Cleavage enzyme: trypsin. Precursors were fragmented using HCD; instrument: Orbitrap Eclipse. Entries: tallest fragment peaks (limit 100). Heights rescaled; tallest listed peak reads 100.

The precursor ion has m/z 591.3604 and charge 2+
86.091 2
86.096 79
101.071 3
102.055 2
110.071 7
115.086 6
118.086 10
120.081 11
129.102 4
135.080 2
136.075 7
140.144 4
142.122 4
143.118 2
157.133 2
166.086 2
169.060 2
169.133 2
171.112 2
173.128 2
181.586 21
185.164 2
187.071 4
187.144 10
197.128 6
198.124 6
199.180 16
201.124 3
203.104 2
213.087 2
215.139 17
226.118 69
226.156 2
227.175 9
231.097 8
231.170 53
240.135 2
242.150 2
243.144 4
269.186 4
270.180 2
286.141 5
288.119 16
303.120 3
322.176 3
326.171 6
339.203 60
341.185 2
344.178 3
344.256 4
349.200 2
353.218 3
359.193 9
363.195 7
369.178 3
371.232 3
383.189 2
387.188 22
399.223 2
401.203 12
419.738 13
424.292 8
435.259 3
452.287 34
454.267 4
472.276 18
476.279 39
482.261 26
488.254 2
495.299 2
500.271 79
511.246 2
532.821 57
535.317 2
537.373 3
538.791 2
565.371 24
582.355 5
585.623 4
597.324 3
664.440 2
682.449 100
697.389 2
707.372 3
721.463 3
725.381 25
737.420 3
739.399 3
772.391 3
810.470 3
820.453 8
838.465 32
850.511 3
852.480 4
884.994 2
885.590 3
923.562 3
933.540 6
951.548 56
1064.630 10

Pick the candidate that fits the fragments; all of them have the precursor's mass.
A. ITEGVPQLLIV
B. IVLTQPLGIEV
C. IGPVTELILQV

(A)

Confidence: 0.99
Annotation:
m/z 86.096: Imm-L/I
m/z 101.071: Imm-Q
m/z 102.055: Imm-E
m/z 118.086: y1
m/z 169.060: int EG-H2O
m/z 187.071: int EG
m/z 187.144: a2
m/z 197.128: b2-H2O
m/z 198.124: int PQ-CO
m/z 199.180: int LL-CO
m/z 203.104: int TE-CO
m/z 213.087: int TE-H2O
m/z 215.139: b2
m/z 226.118: int PQ
m/z 227.175: int LL
m/z 231.097: int TE
m/z 231.170: y2
m/z 242.150: int QL
m/z 286.141: int EGV
m/z 288.119: int TEG
m/z 326.171: b3-H2O
m/z 339.203: int PQL
m/z 344.178: b3
m/z 344.256: y3
m/z 383.189: b4-H2O
m/z 387.188: int TEGV
m/z 401.203: b4
m/z 452.287: int PQLL
m/z 472.276: a5
m/z 482.261: b5-H2O
m/z 500.271: b5
m/z 565.371: int PQLLI
m/z 582.355: prec-H2O(2+)
m/z 597.324: b6
m/z 682.449: y6
m/z 697.389: a7
m/z 707.372: b7-H2O
m/z 725.381: b7
m/z 810.470: a8
m/z 820.453: b8-H2O
m/z 838.465: b8
m/z 933.540: b9-H2O
m/z 951.548: b9
m/z 1064.630: b10